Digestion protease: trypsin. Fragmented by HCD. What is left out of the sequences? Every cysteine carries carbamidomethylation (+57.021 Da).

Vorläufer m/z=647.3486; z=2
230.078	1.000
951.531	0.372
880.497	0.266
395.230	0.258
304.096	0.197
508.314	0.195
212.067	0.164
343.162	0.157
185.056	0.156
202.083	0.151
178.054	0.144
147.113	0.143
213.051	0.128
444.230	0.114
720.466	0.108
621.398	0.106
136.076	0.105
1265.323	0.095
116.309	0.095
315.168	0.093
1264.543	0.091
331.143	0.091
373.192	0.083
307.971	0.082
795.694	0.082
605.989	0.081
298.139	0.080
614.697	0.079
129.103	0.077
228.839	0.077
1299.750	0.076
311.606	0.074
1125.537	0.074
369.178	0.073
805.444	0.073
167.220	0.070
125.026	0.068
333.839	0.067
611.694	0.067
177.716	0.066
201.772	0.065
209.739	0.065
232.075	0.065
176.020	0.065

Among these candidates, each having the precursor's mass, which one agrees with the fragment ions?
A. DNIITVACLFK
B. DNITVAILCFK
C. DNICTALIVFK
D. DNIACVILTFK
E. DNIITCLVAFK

Which one? D, DNIACVILTFK. b and y ions matched to peaks: 4 for A, 4 for B, 4 for C, 9 for D and 4 for E.

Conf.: high
Peak labels: 129.103 y1-18, 147.113 y1, 202.083 a2, 212.067 b2-18, 213.051 b2-17, 230.078 b2, 232.075 AC internal, 315.168 a3, 331.143 ACV internal, 343.162 b3, 373.192 CVI internal, 395.230 y3, 444.230 IACV internal, 508.314 y4, 621.398 y5, 720.466 y6, 880.497 y7, 951.531 y8